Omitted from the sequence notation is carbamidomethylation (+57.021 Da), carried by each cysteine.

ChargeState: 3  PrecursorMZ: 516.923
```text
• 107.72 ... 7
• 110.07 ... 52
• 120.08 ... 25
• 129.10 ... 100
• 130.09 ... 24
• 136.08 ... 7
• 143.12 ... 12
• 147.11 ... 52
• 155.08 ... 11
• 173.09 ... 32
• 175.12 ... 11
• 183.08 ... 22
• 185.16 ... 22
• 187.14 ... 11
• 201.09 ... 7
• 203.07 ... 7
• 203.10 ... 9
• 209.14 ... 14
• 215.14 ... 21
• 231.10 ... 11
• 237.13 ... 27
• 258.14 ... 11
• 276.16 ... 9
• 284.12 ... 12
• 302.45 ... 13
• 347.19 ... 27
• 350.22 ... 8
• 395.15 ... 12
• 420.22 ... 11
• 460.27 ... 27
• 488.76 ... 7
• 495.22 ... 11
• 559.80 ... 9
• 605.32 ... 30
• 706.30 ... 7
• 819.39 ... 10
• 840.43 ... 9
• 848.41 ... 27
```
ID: EATEAAKCN[+0.9840]LLAEK (95%)
Modified residues: deamidation on N9
Formula: C64H109N17O25S
Monoisotopic mass: 1547.7501 Da
Cleavages seen: 8 of 13
From protein: Alpha-2-HS-glycoprotein (AHSG, P02765)
Position in protein: 212-225
Taxon: Homo sapiens
Stretches of unproven order: E1-A2, T3-E4, C8-L10
Marked peaks: 129.10 = y1-H2O | 130.09 = y1-NH3 | 147.11 = y1 | 173.09 = a2 | 183.08 = b2-H2O | 201.09 = b2 | 258.14 = y2-H2O | 276.16 = y2 | 284.12 = b3-H2O | 347.19 = y3 | 460.27 = y4 | 488.76 = y8^2+ | 559.80 = y10^2+ | 848.41 = y7

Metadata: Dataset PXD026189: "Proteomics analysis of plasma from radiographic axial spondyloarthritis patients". The sample is from Homo sapiens. Recorded for this sample: material: depleted plasma; treatment: adalimumab; clinical group: axial spondyloarthritis, responder. Protease: trypsin. Which instrument? Q Exactive HF.